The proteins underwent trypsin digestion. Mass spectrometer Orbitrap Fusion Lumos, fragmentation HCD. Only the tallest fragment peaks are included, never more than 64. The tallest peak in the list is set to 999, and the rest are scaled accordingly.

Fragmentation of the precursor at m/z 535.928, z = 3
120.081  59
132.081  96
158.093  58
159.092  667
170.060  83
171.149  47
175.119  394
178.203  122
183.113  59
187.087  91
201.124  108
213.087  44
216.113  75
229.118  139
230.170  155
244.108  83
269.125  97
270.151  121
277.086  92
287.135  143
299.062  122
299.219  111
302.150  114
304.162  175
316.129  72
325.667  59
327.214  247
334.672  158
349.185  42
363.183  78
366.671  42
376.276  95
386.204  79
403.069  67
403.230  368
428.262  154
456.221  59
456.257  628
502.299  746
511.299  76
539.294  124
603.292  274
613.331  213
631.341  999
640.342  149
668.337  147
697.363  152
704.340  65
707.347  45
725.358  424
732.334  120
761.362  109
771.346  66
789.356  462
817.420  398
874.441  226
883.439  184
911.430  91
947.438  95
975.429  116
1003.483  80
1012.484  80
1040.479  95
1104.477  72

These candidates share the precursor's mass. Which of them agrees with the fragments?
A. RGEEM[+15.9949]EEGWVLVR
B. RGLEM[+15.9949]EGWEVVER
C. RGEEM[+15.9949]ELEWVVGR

Answer: B, RGLEM[+15.9949]EGWEVVER.

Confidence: 0.99
Identified fragments: 158.093 = y1-17, 159.092 = W immonium, 175.119 = y1, 201.124 = int EV-28, 216.113 = int GW-28, 229.118 = int EV, 244.108 = int GW, 277.086 = int EM[+15.9949], 287.135 = y2-17, 299.219 = a3, 302.150 = b5(2+), 304.162 = y2, 316.129 = int WE, 327.214 = b3, 366.671 = b6(2+), 386.204 = y3-17, 403.230 = y3, 428.262 = a4, 456.257 = b4, 502.299 = y4, 539.294 = b5-64, 603.292 = b5, 613.331 = y5-18, 631.341 = y5, 668.337 = b6-64, 704.340 = a6, 725.358 = b7-64, 732.334 = b6, 761.362 = a7, 771.346 = b7-18, 789.356 = b7, 817.420 = y6, 874.441 = y7, 947.438 = a8, 975.429 = b8, 1003.483 = y8, 1040.479 = b9-64, 1104.477 = b9